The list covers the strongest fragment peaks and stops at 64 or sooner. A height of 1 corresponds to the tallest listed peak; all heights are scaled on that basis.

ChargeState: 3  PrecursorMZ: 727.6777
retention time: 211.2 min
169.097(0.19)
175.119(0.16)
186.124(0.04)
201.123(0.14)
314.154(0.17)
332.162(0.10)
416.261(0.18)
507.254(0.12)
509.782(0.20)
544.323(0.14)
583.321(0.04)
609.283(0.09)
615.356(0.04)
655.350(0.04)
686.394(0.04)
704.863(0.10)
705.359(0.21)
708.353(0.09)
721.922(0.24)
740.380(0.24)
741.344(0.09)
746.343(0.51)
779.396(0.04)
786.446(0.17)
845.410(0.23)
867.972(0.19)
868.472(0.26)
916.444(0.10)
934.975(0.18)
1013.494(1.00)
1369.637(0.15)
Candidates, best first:
  AMEADLFNLYPAVGEVNGDR 0.90
Modifications: none; Chemical formula: C95H145N25O32S; Matched intensity: 40%; Backbone bonds with an ion: 5 of 19; From protein: Endonuclease I (endA, Q88HI2); Stretches of unproven order: A1-Y10, G14-D19
Peak assignments: 175.12 (y1+); 746.34 (y7+); 845.41 (y8+); 916.44 (y9+); 1013.49 (y10+); 507.25 (y10++); 332.16 (internal YPA)

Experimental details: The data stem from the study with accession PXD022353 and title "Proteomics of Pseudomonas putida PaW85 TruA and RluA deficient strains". Source organism: Pseudomonas putida KT2440. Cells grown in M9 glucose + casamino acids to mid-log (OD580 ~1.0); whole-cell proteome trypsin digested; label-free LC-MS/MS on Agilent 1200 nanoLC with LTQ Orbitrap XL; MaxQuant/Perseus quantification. Experimental condition: strain: PaW85 (KT2440 isogenic); material: whole cells; genotype: wild type; medium: M9 glucose + casamino acids; time: mid-log phase. Digestion enzyme: trypsin. The experiment used LTQ Orbitrap XL as its mass spectrometer.